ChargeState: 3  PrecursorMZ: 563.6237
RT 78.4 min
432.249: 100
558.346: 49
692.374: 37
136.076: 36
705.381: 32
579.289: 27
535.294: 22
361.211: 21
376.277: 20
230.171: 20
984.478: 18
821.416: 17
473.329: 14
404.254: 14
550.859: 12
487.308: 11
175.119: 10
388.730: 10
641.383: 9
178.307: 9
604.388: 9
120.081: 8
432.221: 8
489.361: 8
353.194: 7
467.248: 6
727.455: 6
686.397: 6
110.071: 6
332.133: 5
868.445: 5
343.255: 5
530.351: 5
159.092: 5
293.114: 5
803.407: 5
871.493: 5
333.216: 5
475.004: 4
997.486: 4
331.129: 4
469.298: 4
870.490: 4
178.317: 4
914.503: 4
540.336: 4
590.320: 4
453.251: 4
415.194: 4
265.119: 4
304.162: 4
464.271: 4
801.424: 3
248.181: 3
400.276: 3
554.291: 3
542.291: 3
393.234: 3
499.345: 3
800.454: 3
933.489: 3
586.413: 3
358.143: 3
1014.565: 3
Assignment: [+229.1629]-IGSAM[+15.9949]YELFQER
Estimated probability: 99%
Could also be: none
PTMs: a TMT 6/10/11-plex tag on the N-terminus and oxidation on M5 | Molecular formula: C72[13C]4H118N17[15N]O23S | Theoretical neutral mass: 1687.8442 Da | Precursor mass error: +3.0 ppm | Share of listed intensity explained: 50% | Protein match: Succinate--CoA ligase [ADP-forming] subunit alpha-1, mitochondrial (At5g08300, P68209) | Protein's organism: Arabidopsis thaliana | Order not fixed by the main ion series: none
Identified fragments:
432.249: 100 n/a
558.346: 49 b(4)+
692.374: 37 y(5)+
136.076: 36 Y immonium
705.381: 32 b(5)+
579.289: 27 y(4)+
535.294: 22 n/a
361.211: 21 n/a
376.277: 20 n/a
230.171: 20 cleaved tag
984.478: 18 y(7)+
821.416: 17 y(6)+
473.329: 14 n/a
404.254: 14 n/a
550.859: 12 n/a
487.308: 11 b(3)+
175.119: 10 y(1)+
388.730: 10 n/a
641.383: 9 b(5)-CH4SO+
178.307: 9 n/a
604.388: 9 n/a
120.081: 8 F immonium
432.221: 8 y(3)+
489.361: 8 n/a
353.194: 7 n/a
467.248: 6 n/a
727.455: 6 n/a
686.397: 6 n/a
110.071: 6 n/a
332.133: 5 n/a
868.445: 5 b(6)+
343.255: 5 b(1)+
530.351: 5 a(4)+
159.092: 5 n/a
293.114: 5 int. YE
803.407: 5 y(6)-H2O+
871.493: 5 n/a
333.216: 5 n/a
475.004: 4 n/a
997.486: 4 b(7)+
331.129: 4 n/a
469.298: 4 b(3)-H2O+
870.490: 4 n/a
178.317: 4 n/a
914.503: 4 n/a
540.336: 4 b(4)-H2O+
590.320: 4 n/a
453.251: 4 n/a
415.194: 4 y(3)-NH3+
265.119: 4 int. YE-CO
304.162: 4 y(2)+
464.271: 4 n/a
801.424: 3 n/a
248.181: 3 n/a
400.276: 3 b(2)+
554.291: 3 n/a
542.291: 3 p-CH4SO+++
393.234: 3 n/a
499.345: 3 n/a
800.454: 3 n/a
933.489: 3 b(7)-CH4SO+
586.413: 3 n/a
358.143: 3 n/a
1014.565: 3 n/a

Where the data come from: This one is from Arabidopsis thaliana. Peptides were generated by digestion with trypsin. Instrument = Orbitrap Fusion Lumos; fragmentation = HCD.